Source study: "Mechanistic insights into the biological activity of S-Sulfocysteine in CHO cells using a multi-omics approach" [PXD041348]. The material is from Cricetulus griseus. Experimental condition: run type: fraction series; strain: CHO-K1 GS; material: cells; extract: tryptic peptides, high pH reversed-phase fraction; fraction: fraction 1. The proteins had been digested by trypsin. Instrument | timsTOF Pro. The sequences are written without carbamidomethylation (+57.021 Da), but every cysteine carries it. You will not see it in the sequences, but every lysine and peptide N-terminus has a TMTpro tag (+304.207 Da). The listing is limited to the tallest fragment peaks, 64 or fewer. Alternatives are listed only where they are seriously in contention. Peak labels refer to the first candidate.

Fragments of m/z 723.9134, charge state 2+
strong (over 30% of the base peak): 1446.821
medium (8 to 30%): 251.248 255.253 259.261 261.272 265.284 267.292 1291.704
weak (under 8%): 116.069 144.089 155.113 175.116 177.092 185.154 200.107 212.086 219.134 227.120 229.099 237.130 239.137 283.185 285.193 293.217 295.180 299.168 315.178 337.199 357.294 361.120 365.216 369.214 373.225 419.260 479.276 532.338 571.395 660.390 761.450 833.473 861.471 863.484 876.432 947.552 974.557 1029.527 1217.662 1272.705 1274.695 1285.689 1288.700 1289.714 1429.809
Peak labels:
175.12	y1 +R
1029.53	y9
861.47	b5
974.56	b6 +I
1272.71	b9 +AQV
1446.82	parent
Sequence: LANEEIAQVR, more likely than not